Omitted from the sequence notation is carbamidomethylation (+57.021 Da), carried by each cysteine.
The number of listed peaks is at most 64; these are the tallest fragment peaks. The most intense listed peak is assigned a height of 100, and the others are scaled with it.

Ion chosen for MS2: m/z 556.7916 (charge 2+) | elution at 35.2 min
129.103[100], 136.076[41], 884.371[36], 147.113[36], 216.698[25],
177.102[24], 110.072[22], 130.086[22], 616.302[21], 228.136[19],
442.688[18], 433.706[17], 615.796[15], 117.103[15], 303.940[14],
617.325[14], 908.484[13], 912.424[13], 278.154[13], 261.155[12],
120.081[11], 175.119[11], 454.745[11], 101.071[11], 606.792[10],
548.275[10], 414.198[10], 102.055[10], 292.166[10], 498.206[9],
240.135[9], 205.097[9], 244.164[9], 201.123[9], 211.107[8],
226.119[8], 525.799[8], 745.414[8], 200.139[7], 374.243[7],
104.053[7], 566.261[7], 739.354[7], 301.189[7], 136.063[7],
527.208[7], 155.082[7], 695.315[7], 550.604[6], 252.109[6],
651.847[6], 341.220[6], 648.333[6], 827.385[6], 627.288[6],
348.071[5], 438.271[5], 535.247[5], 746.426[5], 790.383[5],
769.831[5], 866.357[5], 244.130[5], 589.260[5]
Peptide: GFYKQDINK
Confidence: firm, 99%
Competing matches: none found
Chemical formula: C51H77N13O15 | Calculated mass: 1111.5662 Da | Bond coverage: 6 of 8 | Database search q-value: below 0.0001 | Protein: Mitogen-activated protein kinase 13 (Mapk13, Q9Z1B7) | Protein's organism: Mus musculus | Observed mass: 1111.569 Da | Stretches of unproven order: G1-F2, Q5-D6
Assigned peaks:
101.071	immonium Q
120.081	immonium F
129.103	y1-H2O+
130.086	y1-NH3+
136.076	immonium Y
147.113	y1+
177.102	a2+
205.097	b2+
244.130	y2-NH3+
261.155	y2+
374.243	y3+
454.745	y7++
535.247	int YKQD
548.275	precursor-NH3++
617.325	y5+
745.414	y6+
908.484	y7+

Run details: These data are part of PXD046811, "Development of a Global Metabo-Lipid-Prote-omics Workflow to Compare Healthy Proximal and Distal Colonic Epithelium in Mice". The origin of the sample is Mus musculus. Sample details: genotype: wild type; health: healthy. The protease here was trypsin. Run on Q Exactive HF-X, fragmented with HCD.